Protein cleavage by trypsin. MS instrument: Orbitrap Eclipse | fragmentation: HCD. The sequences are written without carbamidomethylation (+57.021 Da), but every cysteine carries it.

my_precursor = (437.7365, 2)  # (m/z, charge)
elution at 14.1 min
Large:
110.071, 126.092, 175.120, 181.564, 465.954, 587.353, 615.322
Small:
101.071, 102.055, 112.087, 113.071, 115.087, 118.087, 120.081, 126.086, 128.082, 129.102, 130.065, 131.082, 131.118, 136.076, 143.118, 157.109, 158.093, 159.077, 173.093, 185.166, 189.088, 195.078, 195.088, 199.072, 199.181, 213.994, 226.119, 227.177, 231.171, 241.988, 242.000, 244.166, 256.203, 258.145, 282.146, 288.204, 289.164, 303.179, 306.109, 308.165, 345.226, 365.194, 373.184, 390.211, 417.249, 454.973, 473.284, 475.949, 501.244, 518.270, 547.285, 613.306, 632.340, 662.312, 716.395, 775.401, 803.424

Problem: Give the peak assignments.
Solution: [(102.055, "Imm-E"), (112.087, "Imm-R-17"), (126.092, "Imm-K(ac)-17"), (131.082, "a2"), (143.118, "Imm-K(ac)"), (157.109, "y1-18"), (158.093, "y1-17"), (159.077, "b2"), (175.120, "y1"), (288.204, "y2"), (417.249, "y3"), (587.353, "y4"), (716.395, "y5"), (803.424, "y6")]

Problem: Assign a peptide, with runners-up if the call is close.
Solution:
#1 ASEK(+42.01)EIR [confident, 99%]

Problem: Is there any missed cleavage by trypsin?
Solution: No, none.

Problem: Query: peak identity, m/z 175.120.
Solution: The m/z 175.120 peak is y1, meaning the last residue (R), charge 1+.

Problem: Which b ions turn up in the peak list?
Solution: b2.

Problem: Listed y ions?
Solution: y1, y2, y3, y4, y5 and y6.